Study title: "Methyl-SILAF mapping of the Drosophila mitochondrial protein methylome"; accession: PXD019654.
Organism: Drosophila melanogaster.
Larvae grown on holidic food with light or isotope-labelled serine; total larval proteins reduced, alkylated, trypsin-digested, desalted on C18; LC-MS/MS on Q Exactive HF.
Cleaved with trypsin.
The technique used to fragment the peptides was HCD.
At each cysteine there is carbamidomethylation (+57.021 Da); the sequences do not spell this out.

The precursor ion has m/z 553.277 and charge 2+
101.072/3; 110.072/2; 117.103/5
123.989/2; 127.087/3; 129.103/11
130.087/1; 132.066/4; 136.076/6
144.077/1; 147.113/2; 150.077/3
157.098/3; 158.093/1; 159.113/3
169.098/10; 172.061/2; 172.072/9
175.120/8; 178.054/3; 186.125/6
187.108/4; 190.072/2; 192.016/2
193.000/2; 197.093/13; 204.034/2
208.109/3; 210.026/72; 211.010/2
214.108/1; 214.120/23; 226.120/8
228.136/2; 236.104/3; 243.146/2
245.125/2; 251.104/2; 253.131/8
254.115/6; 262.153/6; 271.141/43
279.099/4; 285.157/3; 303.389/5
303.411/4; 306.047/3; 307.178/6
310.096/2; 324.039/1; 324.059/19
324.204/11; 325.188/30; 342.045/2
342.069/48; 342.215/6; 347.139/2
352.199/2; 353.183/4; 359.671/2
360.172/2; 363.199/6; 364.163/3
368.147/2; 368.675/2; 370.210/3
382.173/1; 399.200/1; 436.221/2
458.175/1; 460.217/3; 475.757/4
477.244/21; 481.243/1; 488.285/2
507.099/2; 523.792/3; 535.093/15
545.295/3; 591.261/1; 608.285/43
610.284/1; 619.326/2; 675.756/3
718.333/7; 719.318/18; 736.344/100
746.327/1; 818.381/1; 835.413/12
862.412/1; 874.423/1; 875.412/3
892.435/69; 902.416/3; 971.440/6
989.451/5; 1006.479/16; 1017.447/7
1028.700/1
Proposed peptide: VNGVQMNTSR
Reliability: confident, 99%
Mods: none; Molecular formula: C43H76N16O16S; Explained intensity: 58%; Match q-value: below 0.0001; From protein: Oxygen-dependent coproporphyrinogen-III oxidase (Coprox, Q9V3D2); Position in protein: 57-66; Organism: Drosophila melanogaster; Order not shown by the fragments: none
Peaks accounted for:
imm(Q) 101.07
int GV-CO 129.10
int NG-CO 144.08
int GV 157.10
y1-NH3 158.09
int NG 172.07
y1 175.12
a2 186.13
b2-NH3 197.09
b2 214.12
int VQ 228.14
a3 243.15
y2-NH3 245.13
b3-H2O 253.13
b3-NH3 254.12
y2 262.15
b3 271.14
int GVQ 285.16
a4 342.22
int MNT 347.14
b4-H2O 352.20
b4-NH3 353.18
y6-H2O++ 359.67
y3 363.20
y6++ 368.68
b4 370.21
int NGVQ 399.20
y4-NH3 460.22
y4 477.24
b5-NH3 481.24
y5-NH3 591.26
y5 608.29
y6-H2O 718.33
y6-NH3 719.32
y6 736.34
y7-NH3 818.38
y7 835.41
y8-H2O 874.42
y8-NH3 875.41
y8 892.44
y9-NH3 989.45
y9 1006.48